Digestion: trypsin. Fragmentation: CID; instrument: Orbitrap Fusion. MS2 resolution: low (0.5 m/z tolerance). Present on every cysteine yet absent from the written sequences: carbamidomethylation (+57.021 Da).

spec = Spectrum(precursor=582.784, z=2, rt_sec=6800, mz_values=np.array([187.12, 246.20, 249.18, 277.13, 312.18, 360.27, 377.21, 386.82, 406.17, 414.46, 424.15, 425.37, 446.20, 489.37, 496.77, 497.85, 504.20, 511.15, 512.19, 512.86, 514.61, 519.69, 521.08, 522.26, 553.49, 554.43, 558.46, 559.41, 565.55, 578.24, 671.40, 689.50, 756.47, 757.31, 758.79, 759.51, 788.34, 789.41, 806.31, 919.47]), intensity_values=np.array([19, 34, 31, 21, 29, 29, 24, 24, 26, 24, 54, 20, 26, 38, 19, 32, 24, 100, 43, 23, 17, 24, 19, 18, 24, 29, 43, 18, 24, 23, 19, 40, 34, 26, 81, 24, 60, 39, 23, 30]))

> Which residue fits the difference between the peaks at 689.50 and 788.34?
Observed difference: 98.84. Matching residue: valine (V). Residue mass: 99.07.

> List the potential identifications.
IYEAPDVMNL (prob. 98%)

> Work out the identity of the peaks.
- y2, 246.20
- a2, 249.18
- b2, 277.13
- y3-NH3, 360.27
- y3, 377.21
- b3, 406.17
- b6-H2O or y6-NH3, 671.40
- b6, 689.50
- y7, 759.51
- b7, 788.34
- b7 isotope, 789.41
- b8, 919.47

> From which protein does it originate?
Nucleoporin SEH1 (SEH1L, Q96EE3), residues 141 to 150.